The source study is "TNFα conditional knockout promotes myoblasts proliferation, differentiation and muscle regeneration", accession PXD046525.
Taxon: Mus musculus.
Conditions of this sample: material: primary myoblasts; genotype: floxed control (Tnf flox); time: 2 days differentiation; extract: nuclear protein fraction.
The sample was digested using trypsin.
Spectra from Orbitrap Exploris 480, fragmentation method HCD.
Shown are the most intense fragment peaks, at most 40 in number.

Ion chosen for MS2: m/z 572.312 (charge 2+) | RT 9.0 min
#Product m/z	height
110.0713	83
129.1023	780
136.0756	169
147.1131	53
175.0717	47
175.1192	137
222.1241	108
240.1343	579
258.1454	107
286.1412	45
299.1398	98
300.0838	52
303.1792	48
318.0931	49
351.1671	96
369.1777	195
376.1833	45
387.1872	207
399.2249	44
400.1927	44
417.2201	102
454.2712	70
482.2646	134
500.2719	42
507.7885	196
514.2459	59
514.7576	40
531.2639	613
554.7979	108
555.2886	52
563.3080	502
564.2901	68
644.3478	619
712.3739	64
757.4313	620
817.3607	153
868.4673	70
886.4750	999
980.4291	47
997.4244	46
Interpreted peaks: 175.1192 y1, 240.1343 b2-H2O, 258.1454 b2, 303.1792 y2, 369.1777 b3-H2O, 387.1872 b3, 400.1927 y3-NH3, 417.2201 y3, 482.2646 b4-H2O, 500.2719 b4, 507.7885 y8++, 531.2639 y4, 563.3080 parent-H2O++, 644.3478 y5, 757.4313 y6, 868.4673 y7-H2O, 886.4750 y7
Peptide call: EKELLNNQR (near certain)
Theoretical neutral mass: 1142.6044 Da
Intensity explained: 69%
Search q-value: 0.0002
Protein's organism: Mus musculus
Precursor neutral mass: 1142.609 Da